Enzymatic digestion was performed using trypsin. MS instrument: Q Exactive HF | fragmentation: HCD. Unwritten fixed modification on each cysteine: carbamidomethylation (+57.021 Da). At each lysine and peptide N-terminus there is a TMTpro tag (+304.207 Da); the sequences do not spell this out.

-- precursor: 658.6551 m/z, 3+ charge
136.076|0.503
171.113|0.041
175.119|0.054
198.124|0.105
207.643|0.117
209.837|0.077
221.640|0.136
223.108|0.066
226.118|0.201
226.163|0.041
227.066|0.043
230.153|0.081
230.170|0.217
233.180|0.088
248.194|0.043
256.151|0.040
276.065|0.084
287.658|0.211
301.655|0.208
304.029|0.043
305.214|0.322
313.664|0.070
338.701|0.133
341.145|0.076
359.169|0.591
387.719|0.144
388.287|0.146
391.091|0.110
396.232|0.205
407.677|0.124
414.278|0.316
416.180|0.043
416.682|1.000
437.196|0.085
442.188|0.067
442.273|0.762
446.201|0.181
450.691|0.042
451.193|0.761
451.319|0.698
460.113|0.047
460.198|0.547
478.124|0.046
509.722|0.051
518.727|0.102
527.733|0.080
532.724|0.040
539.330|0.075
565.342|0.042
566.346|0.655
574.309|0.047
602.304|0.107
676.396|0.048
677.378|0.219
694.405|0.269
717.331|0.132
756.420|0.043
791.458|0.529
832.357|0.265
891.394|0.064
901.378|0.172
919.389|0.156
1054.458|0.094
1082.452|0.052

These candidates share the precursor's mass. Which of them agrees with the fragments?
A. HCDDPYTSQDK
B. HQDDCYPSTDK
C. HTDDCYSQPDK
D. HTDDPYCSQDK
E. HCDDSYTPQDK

The answer is E, HCDDSYTPQDK.

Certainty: high, 99%
Fragment ions:
mz,ion
136.076,imm. Y
198.124,int(PQ-28)
221.640,b1(2+)
226.118,int(PQ)
226.163,y1(2+)
276.065,int(CD)
301.655,b2(2+)
305.214,cleaved tag
338.701,y3-18(2+)
341.145,int(PQD)
359.169,b3(2+)
387.719,y4-17(2+)
391.091,int(CDD)
396.232,y4(2+)
407.677,b4-18(2+)
414.278,a1
416.682,b4(2+)
442.273,b1
451.193,b5-18(2+)
451.319,y1
460.198,b5(2+)
478.124,int(CDDS)
532.724,b6-18(2+)
566.346,y2
574.309,a2
602.304,b2
676.396,y3-18
677.378,y3-17
694.405,y3
717.331,b3
791.458,y4
832.357,b4
891.394,a5
901.378,b5-18
919.389,b5
1054.458,a6
1082.452,b6